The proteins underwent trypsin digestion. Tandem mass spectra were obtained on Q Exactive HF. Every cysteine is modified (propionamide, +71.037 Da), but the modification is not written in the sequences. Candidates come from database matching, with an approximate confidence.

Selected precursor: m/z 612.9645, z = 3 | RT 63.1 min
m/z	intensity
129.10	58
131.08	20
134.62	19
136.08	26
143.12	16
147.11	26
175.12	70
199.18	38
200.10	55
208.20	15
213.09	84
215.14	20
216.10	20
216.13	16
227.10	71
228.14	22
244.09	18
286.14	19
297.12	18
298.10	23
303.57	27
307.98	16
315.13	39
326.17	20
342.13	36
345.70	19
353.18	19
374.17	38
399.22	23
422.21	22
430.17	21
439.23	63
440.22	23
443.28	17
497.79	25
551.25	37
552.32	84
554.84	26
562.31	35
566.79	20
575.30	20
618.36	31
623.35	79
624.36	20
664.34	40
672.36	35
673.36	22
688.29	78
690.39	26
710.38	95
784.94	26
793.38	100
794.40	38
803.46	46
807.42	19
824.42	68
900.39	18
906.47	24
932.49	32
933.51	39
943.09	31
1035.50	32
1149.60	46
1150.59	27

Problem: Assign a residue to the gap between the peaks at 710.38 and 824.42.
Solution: The residue mass of asparagine (N) is 114.04, which matches the gap of 114.04.

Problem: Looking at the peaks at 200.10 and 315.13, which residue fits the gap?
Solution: Gap of 115.03 observed, consistent with residue mass 115.03 for aspartate (D).

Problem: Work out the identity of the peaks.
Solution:
- y1 +R, 175.12
- y3 +TY, 439.23
- y4 +I, 552.32
- y5 +A, 623.35
- y6 +S, 710.38
- y7 +N, 824.42
- y10 +PDL, 1149.60
- y10^2+, 575.30
- b2 +AQ, 200.10
- b3 +D, 315.13
- b6 +PEF, 688.29
- b8 +PD, 900.39
- y3-17, 422.21
- y9-17, 1035.50
- y10-17^2+, 566.79
- b3-18, 297.12
- b3-17, 298.10
- PDL internal, 326.17
- DPE internal, 342.13
- PEF internal, 374.17
- imm(Y), 136.08

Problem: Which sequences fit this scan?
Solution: AQDPEFPDLNSAITYR (0.99)

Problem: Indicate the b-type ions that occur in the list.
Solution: b2, b3, b6 and b8.

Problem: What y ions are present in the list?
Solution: y1, y3, y4, y5, y6, y7 and y10.